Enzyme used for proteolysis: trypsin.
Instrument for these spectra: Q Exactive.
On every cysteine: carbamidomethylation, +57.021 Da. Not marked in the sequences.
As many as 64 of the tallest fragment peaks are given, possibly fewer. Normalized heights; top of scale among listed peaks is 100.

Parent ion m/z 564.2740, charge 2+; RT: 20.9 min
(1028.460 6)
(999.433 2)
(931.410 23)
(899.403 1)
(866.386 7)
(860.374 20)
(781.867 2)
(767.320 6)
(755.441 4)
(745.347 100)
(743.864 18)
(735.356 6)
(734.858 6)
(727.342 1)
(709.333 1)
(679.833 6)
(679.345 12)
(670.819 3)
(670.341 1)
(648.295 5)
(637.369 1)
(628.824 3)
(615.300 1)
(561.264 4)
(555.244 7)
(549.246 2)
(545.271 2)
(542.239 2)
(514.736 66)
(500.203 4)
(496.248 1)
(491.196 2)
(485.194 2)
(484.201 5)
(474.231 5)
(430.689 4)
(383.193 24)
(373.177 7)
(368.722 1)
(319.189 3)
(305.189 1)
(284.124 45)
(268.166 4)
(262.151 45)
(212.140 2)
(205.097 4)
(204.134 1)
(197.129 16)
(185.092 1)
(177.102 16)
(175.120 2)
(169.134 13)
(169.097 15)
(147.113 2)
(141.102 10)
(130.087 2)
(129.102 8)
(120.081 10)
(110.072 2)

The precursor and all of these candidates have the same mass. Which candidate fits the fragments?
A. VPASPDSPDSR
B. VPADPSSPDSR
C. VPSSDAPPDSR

B = VPADPSSPDSR.

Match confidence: very likely
Assigned peaks: 175.120: y1 | 262.151: y2 | 474.231: y4 | 561.264: y5 | 648.295: y6 | 745.347: y7 | 373.177: y7^2 | 860.374: y8 | 430.689: y8^2 | 931.410: y9 | 1028.460: y10 | 514.736: y10^2 | 197.129: b2 | 268.166: b3 | 383.193: b4 | 866.386: b9 | 727.342: y7-H2O | 169.134: a2 | 141.102: internal-PA-CO | 169.097: internal-PA | 185.092: internal-PS | 284.124: internal-PAD | 484.201: internal-PSSPD | 555.244: internal-PADPSS